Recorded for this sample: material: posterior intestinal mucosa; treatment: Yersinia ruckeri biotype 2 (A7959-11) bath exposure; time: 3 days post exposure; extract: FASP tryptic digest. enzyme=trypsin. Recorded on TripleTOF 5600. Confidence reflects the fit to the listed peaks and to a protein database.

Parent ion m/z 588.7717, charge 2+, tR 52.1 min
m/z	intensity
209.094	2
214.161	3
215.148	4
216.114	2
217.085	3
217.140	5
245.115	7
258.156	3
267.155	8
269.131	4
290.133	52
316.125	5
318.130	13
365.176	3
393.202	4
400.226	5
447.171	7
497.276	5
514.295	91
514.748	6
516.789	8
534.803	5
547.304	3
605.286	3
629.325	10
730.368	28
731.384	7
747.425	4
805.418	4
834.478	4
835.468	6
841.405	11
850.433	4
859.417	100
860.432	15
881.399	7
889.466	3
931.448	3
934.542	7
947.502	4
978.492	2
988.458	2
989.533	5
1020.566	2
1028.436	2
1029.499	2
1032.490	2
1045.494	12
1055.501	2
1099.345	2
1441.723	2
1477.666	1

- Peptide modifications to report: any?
  No, none to report.

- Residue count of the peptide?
  Residues: 9.

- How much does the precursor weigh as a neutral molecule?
  The m/z less the proton mass (1.00728), all multiplied by 2, is 1175.529 Da.

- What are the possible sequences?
  1. MWETDPLER 99%

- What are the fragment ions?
  514.30 -> y4, 629.33 -> y5, 730.37 -> y6, 859.42 -> y7, 1045.49 -> y8, 318.13 -> b2, 447.17 -> b3, 400.23 -> y3-NH3, 497.28 -> y4-NH3, 841.41 -> y7-H2O, 290.13 -> a2

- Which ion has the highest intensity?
  The identity of the m/z 859.417 peak is y7: the last 7 residues (ETDPLER), charge 1+.

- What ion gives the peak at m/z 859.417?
  The peak at m/z 859.417 is the ion y7, which here means the last 7 residues (ETDPLER), charge 1+.